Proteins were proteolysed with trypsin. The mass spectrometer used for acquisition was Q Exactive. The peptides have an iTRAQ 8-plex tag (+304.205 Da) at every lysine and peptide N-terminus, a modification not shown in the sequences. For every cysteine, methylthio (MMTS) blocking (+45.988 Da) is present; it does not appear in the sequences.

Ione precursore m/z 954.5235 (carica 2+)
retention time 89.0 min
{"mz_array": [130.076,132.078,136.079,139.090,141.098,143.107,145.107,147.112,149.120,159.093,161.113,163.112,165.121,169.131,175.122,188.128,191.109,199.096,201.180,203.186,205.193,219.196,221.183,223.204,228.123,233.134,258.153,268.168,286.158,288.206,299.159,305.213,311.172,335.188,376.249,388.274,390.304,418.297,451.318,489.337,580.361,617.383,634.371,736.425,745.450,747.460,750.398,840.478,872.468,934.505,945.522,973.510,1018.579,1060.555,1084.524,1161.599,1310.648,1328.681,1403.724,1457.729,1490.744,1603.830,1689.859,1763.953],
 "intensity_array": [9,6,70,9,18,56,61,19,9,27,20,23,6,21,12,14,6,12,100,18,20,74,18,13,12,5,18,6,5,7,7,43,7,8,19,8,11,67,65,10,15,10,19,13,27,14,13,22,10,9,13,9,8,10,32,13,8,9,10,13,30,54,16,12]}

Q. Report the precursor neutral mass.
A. 1907.032 Da, which is the difference m/z − 1.00728 multiplied by 2.

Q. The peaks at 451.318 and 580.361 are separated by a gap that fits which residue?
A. Gap 129.043: glutamate (E), residue mass 129.043.

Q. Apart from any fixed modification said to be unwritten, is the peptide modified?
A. Modifications to report: none.

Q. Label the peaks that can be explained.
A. 451.318 is y1+, 580.361 is y2+, 872.468 is y4+, 973.510 is y5+, 1060.555 is y6+, 1161.599 is y7+, 1403.724 is y9+, 1490.744 is y10+, 418.297 is b1+, 634.371 is b3+, 747.460 is b4+, 1328.681 is b9+, 1457.729 is b10+, 1018.579 is b7-H2O+, 390.304 is a1+, 945.522 is p-H2O++, 305.213 is whole tag

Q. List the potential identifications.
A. ISELTSTYEEK - very strong